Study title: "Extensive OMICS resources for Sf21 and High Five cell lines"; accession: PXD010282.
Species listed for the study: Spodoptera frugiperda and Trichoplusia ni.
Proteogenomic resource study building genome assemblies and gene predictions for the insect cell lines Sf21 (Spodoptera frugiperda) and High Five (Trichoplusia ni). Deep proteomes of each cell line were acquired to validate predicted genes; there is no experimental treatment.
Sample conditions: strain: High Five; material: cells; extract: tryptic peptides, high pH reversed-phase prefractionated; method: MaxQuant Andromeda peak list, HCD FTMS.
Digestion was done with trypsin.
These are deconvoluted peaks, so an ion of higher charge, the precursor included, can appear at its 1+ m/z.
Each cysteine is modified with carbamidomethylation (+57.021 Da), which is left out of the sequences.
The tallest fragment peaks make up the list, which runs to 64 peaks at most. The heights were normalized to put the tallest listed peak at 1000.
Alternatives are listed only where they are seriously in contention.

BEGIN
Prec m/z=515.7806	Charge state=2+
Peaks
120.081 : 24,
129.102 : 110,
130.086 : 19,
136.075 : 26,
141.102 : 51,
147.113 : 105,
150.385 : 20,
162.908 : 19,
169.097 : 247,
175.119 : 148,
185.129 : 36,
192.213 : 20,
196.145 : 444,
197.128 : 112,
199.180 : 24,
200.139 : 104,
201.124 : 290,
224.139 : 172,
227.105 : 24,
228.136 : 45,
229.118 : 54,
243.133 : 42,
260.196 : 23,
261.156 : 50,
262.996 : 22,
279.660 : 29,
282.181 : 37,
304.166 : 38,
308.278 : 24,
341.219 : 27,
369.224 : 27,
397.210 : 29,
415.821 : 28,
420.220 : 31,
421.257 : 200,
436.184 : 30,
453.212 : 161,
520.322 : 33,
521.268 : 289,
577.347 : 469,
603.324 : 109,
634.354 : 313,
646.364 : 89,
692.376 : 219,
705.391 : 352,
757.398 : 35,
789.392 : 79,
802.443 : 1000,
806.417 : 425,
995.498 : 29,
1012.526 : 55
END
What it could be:
1. DLPAITSGTR [confident]
Bonds covered: 6 of 9 | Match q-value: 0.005 | Protein's organism: Trichoplusia ni | Order taken from the database: D1-L2, S7-T9
Matched peaks: 175.119 y1; 201.124 a2; 229.118 b2; 282.181 int(LPA); 397.210 b4; 420.220 y4; 521.268 y5; 634.354 y6; 705.391 y7; 802.443 y8